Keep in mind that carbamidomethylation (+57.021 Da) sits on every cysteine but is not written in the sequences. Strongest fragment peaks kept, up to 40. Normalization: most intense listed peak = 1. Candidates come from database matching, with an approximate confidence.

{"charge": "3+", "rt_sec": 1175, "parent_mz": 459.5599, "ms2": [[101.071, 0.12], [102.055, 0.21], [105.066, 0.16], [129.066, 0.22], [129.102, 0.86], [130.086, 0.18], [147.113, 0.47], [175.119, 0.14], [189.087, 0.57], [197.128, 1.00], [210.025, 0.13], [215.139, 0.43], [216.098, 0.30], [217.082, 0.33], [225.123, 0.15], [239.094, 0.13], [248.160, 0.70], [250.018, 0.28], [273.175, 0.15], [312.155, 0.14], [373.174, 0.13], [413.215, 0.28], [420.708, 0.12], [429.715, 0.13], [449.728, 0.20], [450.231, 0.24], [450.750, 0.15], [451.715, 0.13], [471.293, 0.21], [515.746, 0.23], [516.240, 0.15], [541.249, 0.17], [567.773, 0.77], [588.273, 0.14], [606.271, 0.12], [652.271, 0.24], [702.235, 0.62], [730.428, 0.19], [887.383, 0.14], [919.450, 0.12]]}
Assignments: 147.113 is y1+ | 248.160 is y2+ | 606.271 is y5+ | 919.450 is y8+ | 567.773 is y10++ | 129.102 is y1-H2O+ | 130.086 is y1-NH3+ | 451.715 is y8-NH3++ | 515.746 is y9-NH3++ | 225.123 is b2-H2O+ | 312.155 is b3-H2O+ | 102.055 is a1+ | 215.139 is a2+ | 101.071 is Q immonium
Possible sequences:
#1 EISQANKNEDTK	fairly confident, 90%
Modifications: none; Formula: C55H93N17O24; Mass error: -0.0 ppm; Intensity explained: 42%; Bonds covered: 5 of 11; Order taken from the database: E1-I2, S3-Q4, A5-K7, N8-D10

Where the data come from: Organism: Homo sapiens. Sample conditions: material: glioblastoma cell line cells. Fragmentation technique: HCD.